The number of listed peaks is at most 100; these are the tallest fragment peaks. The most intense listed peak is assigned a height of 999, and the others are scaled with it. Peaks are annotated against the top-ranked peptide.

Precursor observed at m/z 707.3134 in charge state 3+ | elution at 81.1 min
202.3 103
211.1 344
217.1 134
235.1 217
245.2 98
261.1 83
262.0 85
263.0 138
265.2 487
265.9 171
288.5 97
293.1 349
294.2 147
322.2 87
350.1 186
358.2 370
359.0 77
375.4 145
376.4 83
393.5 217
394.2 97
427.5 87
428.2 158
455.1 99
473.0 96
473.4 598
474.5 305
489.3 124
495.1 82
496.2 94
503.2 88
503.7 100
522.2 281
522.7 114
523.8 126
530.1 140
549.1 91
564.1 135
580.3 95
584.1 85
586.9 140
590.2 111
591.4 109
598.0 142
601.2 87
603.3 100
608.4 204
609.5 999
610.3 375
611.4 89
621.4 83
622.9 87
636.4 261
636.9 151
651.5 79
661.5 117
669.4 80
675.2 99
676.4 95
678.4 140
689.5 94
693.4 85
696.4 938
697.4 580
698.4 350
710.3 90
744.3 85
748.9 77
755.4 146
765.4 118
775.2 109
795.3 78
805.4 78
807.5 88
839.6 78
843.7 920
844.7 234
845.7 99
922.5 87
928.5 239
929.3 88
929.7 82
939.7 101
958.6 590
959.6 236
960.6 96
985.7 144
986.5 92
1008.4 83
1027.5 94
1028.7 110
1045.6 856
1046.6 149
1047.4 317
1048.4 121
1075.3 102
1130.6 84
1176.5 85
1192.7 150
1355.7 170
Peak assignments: {"609.5": "y5", "696.4": "y6", "843.7": "y7", "1045.6": "y9", "958.6": "y8", "265.2": "a2", "610.3": "y5 13C", "293.1": "b2", "928.5": "b7", "959.6": "y8 13C", "844.7": "y7 13C", "393.5": "y3", "1355.7": "y11", "1192.7": "y10", "1046.6": "y9 13C", "375.4": "y3-H2O", "678.4": "y11++ or y6-H2O", "765.4": "b6", "322.2": "y2", "262.0": "y4++"}
Proposed sequence: YEPLFDYFSDFSSEAFR (near certain, 99%)
Mods: none; Formula: C101H130N20O31; Calculated mass: 2118.9211 Da; Measured neutral mass: 2118.918 Da

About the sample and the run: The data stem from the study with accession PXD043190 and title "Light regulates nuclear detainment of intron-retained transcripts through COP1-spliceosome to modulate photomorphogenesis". Sample origin: Arabidopsis thaliana. Sample conditions: genotype: DCS4 overexpression (Flag tag); treatment: immunoprecipitation bait DCS4 (Flag tag). The digest was prepared with trypsin. Spectra from Orbitrap Fusion, fragmentation method HCD. The fragment scans are low resolution (about ±0.5 m/z).